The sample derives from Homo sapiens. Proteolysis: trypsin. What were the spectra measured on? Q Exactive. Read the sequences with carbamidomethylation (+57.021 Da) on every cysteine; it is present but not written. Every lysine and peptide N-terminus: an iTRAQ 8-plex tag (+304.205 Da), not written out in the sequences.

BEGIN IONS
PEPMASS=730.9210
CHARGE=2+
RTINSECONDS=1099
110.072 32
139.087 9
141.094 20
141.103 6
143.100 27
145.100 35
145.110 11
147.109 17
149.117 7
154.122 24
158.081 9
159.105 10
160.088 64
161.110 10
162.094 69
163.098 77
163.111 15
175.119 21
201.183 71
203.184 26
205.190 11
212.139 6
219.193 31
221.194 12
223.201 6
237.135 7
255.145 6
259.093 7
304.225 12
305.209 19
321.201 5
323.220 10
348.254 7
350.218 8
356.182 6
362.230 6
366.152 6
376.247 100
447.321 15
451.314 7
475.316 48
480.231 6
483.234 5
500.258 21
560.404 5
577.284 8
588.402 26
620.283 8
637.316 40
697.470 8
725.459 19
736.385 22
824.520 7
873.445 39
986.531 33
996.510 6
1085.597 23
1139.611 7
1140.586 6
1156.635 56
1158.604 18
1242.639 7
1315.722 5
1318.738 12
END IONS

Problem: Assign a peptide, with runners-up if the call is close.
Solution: AVLHVHGGGGPR
Probability: 99%

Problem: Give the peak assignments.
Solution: y1 (175.12), y6 (500.26), y7 (637.32), y8 (736.39), y9 (873.45), y10 (986.53), y11 (1085.60), b1 (376.25), b2 (475.32), b3 (588.40), b4 (725.46), y2-NH3 (255.15), y6-NH3 (483.23), a1 (348.25), a2 (447.32), a3 (560.40), a4 (697.47), internal-VLH (350.22), immonium H (110.07)

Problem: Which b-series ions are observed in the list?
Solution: b1, b2, b3 and b4.

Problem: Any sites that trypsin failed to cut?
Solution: Zero.

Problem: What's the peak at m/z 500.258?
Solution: Assignment for m/z 500.258: y6, i.e. the last 6 residues (GGGGPR), charge 1+.